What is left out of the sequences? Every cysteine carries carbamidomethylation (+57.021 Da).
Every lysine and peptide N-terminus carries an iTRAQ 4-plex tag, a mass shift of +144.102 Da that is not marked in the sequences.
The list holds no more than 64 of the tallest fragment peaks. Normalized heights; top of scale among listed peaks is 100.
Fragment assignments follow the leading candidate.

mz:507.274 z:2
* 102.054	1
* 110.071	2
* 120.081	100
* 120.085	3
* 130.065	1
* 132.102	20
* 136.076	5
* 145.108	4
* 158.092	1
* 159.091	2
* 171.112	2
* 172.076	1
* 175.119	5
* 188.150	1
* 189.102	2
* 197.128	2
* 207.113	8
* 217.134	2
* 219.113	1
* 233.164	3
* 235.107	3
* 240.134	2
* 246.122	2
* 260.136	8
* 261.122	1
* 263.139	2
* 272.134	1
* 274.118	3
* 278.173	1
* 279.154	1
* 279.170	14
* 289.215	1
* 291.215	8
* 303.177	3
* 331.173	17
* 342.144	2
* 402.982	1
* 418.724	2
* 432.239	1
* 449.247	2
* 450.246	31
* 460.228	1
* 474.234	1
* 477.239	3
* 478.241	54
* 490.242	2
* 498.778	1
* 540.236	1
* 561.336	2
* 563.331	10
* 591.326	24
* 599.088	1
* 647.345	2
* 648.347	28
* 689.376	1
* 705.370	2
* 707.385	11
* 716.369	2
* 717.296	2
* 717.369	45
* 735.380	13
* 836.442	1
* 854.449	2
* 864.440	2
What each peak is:
132.10 y1+
279.17 y2+
260.14 b1+
331.17 b2+
478.24 b3+
591.33 b4+
648.35 b5+
735.38 b6+
460.23 b3-H2O+
717.37 b6-H2O+
864.44 b7-H2O+
303.18 a2+
450.25 a3+
563.33 a4+
707.39 a6+
171.11 int LG
207.11 int SF-CO
219.11 int AF
235.11 int SF
120.08 imm(F)
145.11 intact tag
Top hit: DAFLGSFL, probability 0.99
Modified residues: only the fixed ones
Calculated mass: 1012.5351 Da
Backbone bonds with an ion: 7 of 7
Source protein: Albumin (ALB, P02769)
Location: 347-354
Organism: Bos taurus
Residues the ladder does not order: none

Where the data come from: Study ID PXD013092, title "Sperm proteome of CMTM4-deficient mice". The sample was obtained from Mus musculus. The proteins were cleaved with trypsin. MS used: Q Exactive.